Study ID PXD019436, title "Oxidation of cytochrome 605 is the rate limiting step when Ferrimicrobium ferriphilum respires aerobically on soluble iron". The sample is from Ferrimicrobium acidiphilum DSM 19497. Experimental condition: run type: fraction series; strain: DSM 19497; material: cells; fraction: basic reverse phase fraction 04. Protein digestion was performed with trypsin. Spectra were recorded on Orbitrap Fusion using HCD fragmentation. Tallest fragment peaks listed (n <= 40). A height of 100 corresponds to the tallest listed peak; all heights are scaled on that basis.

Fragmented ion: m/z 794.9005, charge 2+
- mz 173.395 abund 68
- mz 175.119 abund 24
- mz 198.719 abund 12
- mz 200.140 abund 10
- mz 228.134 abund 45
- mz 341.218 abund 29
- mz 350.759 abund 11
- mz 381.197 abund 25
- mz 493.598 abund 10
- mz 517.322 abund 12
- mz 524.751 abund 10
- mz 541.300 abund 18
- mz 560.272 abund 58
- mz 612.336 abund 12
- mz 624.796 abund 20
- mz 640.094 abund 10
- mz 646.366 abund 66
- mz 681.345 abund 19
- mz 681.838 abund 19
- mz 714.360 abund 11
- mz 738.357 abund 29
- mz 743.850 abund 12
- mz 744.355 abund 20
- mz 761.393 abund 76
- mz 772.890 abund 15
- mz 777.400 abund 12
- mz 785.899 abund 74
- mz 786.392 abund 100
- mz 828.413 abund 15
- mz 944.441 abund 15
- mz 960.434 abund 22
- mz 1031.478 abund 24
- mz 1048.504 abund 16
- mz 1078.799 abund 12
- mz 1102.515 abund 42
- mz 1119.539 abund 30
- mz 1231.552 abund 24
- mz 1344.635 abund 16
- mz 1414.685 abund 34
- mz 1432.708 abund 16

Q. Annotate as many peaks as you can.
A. 175.12 y(1) | 200.14 a(2) | 228.13 b(2) | 341.22 b(3) | 517.32 y(4) | 524.75 y(9)(2+) | 541.30 b(5) | 560.27 y(10)(2+) | 612.34 b(6) | 624.80 y(11)(2+) | 646.37 y(5) | 681.35 y(12)(2+) | 738.36 y(13)(2+) | 744.36 y(6)-NH3 | 761.39 y(6) | 785.90 precursor-H2O(2+) | 786.39 precursor-NH3(2+) | 828.41 b(8) | 960.43 y(8)-NH3 | 1031.48 y(9)-NH3 | 1048.50 y(9) | 1102.52 y(10)-NH3 | 1119.54 y(10) | 1231.55 y(11)-NH3 | 1344.64 y(12)-NH3 | 1414.69 b(13)

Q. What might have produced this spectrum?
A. LNLEAATDDEVSRR - almost certain, 99%

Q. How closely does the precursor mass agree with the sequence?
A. Using the theoretical m/z of 794.8999, one obtains an error of +0.7 ppm.

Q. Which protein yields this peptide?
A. Phosphomannomutase/phosphoglucomutase (algC, A0A0D8FVV0), residues 423 to 436.

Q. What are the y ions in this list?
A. y1, y4, y5, y6, y9, y10, y11, y12 and y13.

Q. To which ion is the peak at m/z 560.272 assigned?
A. The signal at m/z 560.272 corresponds to y(10)(2+), namely the last 10 residues (AATDDEVSRR), charge 2+.